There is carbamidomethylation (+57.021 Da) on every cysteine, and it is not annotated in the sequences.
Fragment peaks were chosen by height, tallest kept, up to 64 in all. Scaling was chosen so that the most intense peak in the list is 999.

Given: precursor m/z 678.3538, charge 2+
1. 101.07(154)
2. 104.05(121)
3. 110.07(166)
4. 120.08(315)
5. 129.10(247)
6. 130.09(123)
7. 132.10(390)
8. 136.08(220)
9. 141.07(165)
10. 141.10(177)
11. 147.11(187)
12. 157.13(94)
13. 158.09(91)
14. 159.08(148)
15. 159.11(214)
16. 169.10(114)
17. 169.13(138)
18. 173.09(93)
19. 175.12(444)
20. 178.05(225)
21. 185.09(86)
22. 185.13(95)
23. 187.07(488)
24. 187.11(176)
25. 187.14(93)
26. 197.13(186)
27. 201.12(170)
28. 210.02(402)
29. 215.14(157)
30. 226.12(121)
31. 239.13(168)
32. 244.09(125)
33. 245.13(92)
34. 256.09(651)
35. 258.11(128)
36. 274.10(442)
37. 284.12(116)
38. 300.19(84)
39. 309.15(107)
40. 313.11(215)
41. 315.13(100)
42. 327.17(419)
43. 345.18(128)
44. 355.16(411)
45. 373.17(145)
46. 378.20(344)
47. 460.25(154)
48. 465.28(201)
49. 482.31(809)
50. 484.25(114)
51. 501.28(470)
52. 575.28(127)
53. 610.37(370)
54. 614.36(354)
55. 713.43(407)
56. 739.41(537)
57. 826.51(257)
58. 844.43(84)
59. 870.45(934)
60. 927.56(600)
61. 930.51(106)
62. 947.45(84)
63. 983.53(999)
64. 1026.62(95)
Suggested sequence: ADSVLMEQPPLR (confidence 99%)
Modifications: none
Chemical formula: C58H98N16O19S
Monoisotopic mass: 1354.6915 Da
Error: +1.2 ppm
Matched intensity: 49%
Cleavages seen: 8 of 11
Organism: Homo sapiens
Observed mass: 1354.693 Da
Residues the ladder does not order: A1-D2, P9-L11
Peaks accounted for: 101.07 is imm(Q); 104.05 is imm(M); 158.09 is y(1)-17; 159.08 is a(2); 159.11 is internal-SV-28; 169.10 is internal-SV-18; 175.12 is y(1); 187.07 is b(2); 187.11 is internal-SV; 226.12 is internal-QP; 245.13 is internal-LM; 256.09 is b(3)-18; 258.11 is internal-EQ; 274.10 is b(3); 300.19 is internal-SVL; 345.18 is a(4); 355.16 is b(4)-18; 373.17 is b(4); 465.28 is y(4)-17; 482.31 is y(4); 610.37 is y(5); 739.41 is y(6); 870.45 is y(7); 983.53 is y(8)

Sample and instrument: The specimen is from Homo sapiens. The sample: run type: fraction series; material: post-mortem brain tissue; clinical group: dementia; fraction: ERLIC fraction 06. These are HCD spectra.